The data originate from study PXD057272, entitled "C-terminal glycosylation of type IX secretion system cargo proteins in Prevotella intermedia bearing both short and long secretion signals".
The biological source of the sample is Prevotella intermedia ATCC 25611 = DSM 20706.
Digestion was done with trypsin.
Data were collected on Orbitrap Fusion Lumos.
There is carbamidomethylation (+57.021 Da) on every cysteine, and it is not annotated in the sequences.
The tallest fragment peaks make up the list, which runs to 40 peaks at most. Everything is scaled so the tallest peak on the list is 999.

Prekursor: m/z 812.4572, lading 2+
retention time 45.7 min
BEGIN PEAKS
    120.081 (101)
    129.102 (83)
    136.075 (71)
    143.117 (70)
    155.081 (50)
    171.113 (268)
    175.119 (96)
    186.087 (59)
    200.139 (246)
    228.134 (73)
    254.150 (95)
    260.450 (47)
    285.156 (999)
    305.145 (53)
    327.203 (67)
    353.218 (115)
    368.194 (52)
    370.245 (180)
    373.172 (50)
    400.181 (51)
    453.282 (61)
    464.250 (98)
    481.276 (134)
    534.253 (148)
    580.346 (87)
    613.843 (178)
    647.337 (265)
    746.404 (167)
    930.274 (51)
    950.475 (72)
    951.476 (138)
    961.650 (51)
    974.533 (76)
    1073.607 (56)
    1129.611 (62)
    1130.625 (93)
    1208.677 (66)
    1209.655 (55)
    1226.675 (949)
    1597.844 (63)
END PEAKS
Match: VANIPGVNLVLGSNEK (prob. 90%)
Molecular formula: C71H122N20O23
Theoretical neutral mass: 1622.8992 Da
Mass error: +0.4 ppm
Share of listed intensity explained: 72%
Bond coverage: 6 of 15
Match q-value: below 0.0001
Observed mass: 1622.900 Da
Order taken from the database: V1-A2, P5-L9, G12-K16
Fragment annotation:
534.253  y5
647.337  y6
746.404  y7
1226.675  y12
613.843  y12²⁺
171.113  b2
285.156  b3
129.102  y1-H2O
373.172  y3-NH3
1209.655  y12-NH3
143.117  a2
155.081  internal-PG
186.087  internal-AN
200.139  internal-NI-CO
228.134  internal-NI
254.150  internal-PGV
327.203  internal-VNL
368.194  internal-PGVN
481.276  internal-PGVNL
580.346  internal-PGVNLV